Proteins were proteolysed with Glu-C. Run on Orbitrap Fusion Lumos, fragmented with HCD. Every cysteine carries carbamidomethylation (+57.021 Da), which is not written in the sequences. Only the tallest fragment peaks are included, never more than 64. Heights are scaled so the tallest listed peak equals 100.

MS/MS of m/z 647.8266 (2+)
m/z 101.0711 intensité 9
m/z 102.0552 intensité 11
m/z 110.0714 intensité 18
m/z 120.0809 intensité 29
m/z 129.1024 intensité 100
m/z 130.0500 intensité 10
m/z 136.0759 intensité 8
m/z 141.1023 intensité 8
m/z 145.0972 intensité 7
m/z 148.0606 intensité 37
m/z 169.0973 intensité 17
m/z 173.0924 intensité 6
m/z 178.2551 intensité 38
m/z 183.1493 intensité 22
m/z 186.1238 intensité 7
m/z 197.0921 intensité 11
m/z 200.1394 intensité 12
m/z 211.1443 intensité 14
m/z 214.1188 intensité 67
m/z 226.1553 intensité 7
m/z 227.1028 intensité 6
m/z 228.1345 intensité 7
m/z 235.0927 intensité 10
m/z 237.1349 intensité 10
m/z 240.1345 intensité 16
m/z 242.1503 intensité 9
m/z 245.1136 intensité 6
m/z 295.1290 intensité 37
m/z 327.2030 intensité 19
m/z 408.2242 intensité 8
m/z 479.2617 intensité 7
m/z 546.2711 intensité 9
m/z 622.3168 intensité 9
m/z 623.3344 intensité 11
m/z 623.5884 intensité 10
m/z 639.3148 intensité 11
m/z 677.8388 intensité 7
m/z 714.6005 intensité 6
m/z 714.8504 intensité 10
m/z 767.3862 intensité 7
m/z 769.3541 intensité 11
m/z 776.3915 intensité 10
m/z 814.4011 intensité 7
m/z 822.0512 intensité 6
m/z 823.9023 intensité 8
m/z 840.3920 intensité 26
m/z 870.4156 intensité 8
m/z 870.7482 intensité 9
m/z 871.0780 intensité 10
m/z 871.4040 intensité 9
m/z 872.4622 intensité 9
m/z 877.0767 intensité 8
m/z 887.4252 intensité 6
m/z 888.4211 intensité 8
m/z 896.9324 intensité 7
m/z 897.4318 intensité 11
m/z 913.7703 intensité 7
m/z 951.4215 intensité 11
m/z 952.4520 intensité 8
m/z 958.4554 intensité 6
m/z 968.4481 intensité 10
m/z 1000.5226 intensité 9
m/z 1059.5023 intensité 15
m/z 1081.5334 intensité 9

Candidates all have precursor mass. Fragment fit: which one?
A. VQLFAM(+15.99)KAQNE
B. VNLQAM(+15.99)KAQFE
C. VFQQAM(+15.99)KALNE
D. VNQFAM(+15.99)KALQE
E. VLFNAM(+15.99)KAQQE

Candidate B, VNLQAM(+15.99)KAQFE.

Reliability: almost certain
Interpreted peaks: Imm-Q 101.07, Imm-E 102.06, Imm-F 120.08, y1-H2O 130.05, y1 148.06, a2 186.12, b2-NH3 197.09, b2 214.12, y2 295.13, b3 327.20, y5 622.32, prec-NH3 2+ 639.31, y6 769.35, y7-CH4SO 776.39, y7 840.39, b8 872.46, y8-NH3 951.42, y8 968.45, b9 1000.52, y9 1081.53